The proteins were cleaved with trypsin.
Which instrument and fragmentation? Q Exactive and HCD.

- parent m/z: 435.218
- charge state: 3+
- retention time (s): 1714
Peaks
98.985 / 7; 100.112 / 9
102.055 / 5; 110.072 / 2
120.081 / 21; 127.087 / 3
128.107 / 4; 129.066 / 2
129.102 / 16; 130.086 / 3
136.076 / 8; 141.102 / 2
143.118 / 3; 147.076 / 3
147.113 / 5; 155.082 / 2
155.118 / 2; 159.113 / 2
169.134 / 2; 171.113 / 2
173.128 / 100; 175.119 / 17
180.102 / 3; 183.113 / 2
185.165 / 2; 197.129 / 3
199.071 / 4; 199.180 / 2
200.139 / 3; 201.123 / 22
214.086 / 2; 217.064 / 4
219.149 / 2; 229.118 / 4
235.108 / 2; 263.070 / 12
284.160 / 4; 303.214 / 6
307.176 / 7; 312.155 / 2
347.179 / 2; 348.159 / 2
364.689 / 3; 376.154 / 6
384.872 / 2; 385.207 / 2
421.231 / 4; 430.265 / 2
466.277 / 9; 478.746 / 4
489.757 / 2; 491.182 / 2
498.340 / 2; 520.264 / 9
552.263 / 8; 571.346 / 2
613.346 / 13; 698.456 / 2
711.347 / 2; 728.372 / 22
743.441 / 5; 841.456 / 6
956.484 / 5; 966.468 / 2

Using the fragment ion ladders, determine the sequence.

Precursor neutral mass is 1302.632 Da (m/z 435.218, charge state 3+).

y ladder, starting at 19.018 for water plus a proton, read from the C-terminus:
y1 175.119: +156.101 = R
y2 303.214: +128.095 = K
y3 466.277: +163.063 = Y
y4 613.346: +147.069 = F
y5 728.372: +115.026 = D
y6 841.456: +113.084 = L/I
y7 956.484: +115.028 = D
From the final y ion to the whole peptide (MH+): 347.16 = an unread stretch

b series, N-terminal end first, starting from the mass of a proton (1.007):
b2 201.123: +200.116 = possibly L/I + S, or T + V
b3 348.159: +147.036 = M(+15.99)

The steps fix [200.116 Da]M(ox)DLDFYKR, where a mass stands for residues that they leave open. L = Leu or Ile.

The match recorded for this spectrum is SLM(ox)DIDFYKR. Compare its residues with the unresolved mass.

Gap 200.116 -> SL (200.116)
The peptide's calculated mass is 1302.628 Da.

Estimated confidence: 99%
Peaks accounted for: 120.081: imm F, 136.076: imm Y, 173.128: a2, 175.119: y1, 183.113: b2-H2O, 201.123: b2, 229.118: int. DI, 263.070: int. M(ox)D, 284.160: b3-CH4SO, 303.214: y2, 307.176: y4++, 348.159: b3, 364.689: y5++, 376.154: int. LM(ox)D, 421.231: y6++, 466.277: y3, 478.746: y7++, 491.182: int. M(ox)DID, 520.264: y8-CH4SO++, 552.263: y8++, 613.346: y4, 711.347: y5-NH3, 728.372: y5, 841.456: y6, 956.484: y7